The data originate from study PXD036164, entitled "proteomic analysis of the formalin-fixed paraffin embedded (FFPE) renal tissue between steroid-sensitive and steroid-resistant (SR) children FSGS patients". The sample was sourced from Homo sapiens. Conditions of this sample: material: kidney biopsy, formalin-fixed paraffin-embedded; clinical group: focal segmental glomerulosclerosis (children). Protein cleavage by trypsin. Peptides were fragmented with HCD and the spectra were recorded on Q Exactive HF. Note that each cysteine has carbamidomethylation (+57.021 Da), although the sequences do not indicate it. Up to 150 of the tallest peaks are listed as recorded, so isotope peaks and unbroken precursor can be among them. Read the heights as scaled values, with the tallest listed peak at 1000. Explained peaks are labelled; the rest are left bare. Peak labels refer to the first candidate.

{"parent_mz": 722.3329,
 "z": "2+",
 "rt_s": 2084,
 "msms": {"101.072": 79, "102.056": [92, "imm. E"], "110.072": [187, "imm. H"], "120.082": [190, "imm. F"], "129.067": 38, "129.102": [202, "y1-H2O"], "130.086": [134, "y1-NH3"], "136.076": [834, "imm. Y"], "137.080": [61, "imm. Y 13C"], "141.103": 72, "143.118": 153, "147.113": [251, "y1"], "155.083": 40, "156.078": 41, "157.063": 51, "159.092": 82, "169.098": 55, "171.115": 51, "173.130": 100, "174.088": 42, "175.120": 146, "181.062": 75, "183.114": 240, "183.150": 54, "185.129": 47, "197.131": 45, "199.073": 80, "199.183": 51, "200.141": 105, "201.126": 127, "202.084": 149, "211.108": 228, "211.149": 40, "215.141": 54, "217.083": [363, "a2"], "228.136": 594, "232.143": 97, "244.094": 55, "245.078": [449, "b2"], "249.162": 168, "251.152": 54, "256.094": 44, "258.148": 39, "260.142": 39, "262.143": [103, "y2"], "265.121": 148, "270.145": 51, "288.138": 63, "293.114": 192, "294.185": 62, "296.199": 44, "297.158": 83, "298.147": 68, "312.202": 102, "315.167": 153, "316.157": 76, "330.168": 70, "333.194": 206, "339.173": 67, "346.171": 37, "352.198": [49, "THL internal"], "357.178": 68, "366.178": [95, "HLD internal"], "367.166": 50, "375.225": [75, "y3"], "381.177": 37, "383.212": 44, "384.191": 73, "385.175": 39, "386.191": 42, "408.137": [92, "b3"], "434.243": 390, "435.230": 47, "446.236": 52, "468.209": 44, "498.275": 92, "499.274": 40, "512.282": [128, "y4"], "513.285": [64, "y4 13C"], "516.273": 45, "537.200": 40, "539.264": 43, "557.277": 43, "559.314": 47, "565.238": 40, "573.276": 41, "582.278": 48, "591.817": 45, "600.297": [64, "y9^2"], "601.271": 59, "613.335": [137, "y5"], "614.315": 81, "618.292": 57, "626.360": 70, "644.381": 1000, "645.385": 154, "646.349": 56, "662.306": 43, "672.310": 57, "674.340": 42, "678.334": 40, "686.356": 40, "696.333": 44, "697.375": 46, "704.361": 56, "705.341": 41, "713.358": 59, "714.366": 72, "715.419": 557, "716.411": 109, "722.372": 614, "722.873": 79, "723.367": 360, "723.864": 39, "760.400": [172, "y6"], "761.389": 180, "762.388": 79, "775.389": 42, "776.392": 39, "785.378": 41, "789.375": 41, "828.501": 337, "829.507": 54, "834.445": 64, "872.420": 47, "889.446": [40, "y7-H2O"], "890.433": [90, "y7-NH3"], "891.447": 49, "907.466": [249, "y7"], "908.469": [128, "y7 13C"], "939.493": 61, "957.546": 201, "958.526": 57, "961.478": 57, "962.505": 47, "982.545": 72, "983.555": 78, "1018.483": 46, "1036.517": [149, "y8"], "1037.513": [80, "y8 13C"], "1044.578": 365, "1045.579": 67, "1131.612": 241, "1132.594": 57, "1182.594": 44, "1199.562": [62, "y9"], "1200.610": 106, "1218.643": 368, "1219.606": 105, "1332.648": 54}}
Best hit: DEYEFFTHLDK (almost certain, 99%)
Molecular formula: C67H90N14O22; Theoretical neutral mass: 1442.6354 Da; Error: +11.0 ppm; Explained intensity: 26%; Protein: Phenylalanine-4-hydroxylase (PAH, P00439); Taxon: Homo sapiens; Observed mass: 1442.651 Da